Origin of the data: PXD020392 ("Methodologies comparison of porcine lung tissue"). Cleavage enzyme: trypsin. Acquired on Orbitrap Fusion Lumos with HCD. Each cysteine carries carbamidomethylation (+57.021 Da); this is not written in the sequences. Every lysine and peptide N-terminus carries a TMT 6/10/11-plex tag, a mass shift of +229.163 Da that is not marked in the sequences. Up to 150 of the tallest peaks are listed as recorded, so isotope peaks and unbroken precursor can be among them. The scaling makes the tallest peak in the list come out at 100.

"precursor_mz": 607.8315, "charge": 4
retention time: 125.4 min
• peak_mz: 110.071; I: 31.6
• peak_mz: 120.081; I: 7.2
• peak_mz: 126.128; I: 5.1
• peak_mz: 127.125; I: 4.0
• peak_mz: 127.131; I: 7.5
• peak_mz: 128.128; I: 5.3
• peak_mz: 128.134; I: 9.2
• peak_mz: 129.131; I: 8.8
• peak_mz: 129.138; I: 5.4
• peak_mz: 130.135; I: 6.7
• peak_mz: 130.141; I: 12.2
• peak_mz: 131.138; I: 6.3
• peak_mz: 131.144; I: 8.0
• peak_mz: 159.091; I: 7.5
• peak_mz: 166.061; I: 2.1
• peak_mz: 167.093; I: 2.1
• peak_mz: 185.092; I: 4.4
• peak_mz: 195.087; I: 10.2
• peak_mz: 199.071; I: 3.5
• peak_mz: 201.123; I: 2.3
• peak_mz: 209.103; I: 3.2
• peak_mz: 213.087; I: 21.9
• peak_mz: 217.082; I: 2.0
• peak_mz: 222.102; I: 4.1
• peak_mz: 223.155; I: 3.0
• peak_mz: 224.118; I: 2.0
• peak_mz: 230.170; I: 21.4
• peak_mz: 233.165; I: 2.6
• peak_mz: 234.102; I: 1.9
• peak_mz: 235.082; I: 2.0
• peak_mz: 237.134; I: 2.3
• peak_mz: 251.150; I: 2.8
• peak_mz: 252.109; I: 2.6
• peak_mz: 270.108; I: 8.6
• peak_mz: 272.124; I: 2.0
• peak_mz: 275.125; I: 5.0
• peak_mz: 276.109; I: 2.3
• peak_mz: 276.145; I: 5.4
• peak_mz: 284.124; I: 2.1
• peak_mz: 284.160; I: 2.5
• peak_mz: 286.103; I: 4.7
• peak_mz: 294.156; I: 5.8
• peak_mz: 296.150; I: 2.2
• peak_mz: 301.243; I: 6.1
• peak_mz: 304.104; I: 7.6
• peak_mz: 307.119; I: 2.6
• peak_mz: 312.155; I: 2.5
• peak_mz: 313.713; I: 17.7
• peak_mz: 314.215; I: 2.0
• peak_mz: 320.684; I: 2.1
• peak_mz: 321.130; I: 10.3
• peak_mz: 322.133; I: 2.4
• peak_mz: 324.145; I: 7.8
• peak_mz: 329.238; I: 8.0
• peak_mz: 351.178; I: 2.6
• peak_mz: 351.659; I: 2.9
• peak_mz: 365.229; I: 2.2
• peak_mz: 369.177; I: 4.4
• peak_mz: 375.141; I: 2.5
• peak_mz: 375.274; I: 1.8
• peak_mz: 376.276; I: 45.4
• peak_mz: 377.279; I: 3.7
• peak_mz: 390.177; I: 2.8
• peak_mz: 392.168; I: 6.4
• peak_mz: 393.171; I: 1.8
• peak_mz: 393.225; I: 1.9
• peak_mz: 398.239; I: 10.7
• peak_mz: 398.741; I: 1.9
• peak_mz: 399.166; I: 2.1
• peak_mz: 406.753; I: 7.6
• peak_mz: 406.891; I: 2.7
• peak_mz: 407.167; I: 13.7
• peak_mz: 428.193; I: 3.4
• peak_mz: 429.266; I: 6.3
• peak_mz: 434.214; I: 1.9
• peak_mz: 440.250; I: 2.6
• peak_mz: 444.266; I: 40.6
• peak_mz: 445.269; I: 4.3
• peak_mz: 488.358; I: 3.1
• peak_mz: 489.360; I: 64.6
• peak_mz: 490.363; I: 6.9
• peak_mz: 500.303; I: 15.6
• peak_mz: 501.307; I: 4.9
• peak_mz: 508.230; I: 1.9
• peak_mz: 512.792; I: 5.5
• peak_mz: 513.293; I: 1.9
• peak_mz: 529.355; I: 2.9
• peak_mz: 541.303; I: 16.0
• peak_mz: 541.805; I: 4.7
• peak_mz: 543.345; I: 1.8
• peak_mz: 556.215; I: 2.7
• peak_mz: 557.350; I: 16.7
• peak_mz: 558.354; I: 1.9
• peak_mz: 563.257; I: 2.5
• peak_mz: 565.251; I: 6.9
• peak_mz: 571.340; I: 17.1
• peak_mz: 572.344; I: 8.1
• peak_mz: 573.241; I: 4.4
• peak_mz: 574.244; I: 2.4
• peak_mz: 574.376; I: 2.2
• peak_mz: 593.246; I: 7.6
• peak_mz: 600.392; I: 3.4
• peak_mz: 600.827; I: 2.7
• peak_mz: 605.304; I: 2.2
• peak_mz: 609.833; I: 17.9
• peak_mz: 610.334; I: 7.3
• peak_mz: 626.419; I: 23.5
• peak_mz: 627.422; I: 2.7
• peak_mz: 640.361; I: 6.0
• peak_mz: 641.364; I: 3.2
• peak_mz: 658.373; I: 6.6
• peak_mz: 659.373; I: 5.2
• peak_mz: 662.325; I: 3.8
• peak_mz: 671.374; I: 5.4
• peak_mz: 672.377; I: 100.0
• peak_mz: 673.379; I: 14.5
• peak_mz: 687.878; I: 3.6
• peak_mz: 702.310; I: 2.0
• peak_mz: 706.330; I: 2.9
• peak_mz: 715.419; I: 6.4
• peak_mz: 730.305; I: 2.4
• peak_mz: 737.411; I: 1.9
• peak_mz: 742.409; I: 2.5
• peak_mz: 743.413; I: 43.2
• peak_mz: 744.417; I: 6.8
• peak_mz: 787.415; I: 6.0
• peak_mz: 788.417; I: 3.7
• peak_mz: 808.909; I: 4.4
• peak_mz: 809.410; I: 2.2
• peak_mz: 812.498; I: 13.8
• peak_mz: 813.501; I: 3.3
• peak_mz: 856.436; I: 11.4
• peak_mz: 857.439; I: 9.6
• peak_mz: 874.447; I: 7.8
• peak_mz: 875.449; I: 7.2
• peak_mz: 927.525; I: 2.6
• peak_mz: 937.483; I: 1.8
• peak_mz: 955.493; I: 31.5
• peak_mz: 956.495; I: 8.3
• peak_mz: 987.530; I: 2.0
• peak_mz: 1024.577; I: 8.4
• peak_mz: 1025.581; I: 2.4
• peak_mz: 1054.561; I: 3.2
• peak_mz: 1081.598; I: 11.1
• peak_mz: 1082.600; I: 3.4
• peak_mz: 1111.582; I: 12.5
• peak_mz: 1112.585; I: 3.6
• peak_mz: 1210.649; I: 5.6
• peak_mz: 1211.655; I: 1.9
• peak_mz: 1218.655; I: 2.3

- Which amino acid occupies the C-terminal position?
  K = lysine.

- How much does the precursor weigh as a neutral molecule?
  First m/z − 1.00728, then × 4: 2427.297 Da.

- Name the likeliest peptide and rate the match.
  VDIDAPDVGVHGPDWHLK, probability 0.99

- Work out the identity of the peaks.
  y1	376.276
y2	489.360
y3	626.419
y3(2+)	313.713
y4	812.498
y4(2+)	406.753
y5	927.525
y6	1024.577
y6(2+)	512.792
y7	1081.598
y7(2+)	541.303
y8	1218.655
y8(2+)	609.833
y8(3+)	406.891
y10(2+)	687.878
y11(2+)	737.411
b1	329.238
b2	444.266
b3	557.350
b4	672.377
b5	743.413
b7	955.493
b8	1054.561
b9	1111.582
b10	1210.649
b14(2+)	808.909
y4-17(2+)	398.239
y8-18(2+)	600.827
b7-18	937.483
a1	301.243
a3	529.355
a5	715.419
internal HG-28	167.093
internal PD-28	185.092
internal HG	195.087
internal PD	213.087
internal HL-28	223.155
internal VH	237.134
internal HL	251.150
internal GPD	270.108
internal DVG	272.124
internal DAP	284.124
internal GVH	294.156
internal WH-28	296.150
internal PDV	312.155
internal WH	324.145
internal GVHG	351.178
internal PDVG	369.177
internal VGVH	393.225
internal PDW	399.166
internal HGPD	407.167
internal PDVGVH	605.304
imm H	110.071
imm W	159.091
intact tag	230.170
reporter	126.128
reporter	127.125
reporter	127.131
reporter	128.128
reporter	128.134
reporter	129.131
reporter	129.138
reporter	130.135
reporter	130.141
reporter	131.138
reporter	131.144
y3(2+) M+1	314.215
y1 M+1	377.279
y4-17(2+) M+1	398.741
b2 M+1	445.269
y2 M+1	490.363
y6(2+) M+1	513.293
y7(2+) M+1	541.805
b3 M+1	558.354
y8(2+) M+1	610.334
y3 M+1	627.422
b4 M+1	673.379
b5 M+1	744.417
b14(2+) M+1	809.410
y4 M+1	813.501
b7 M+1	956.495
y6 M+1	1025.581
y7 M+1	1082.600
b9 M+1	1112.585
b10 M+1	1211.655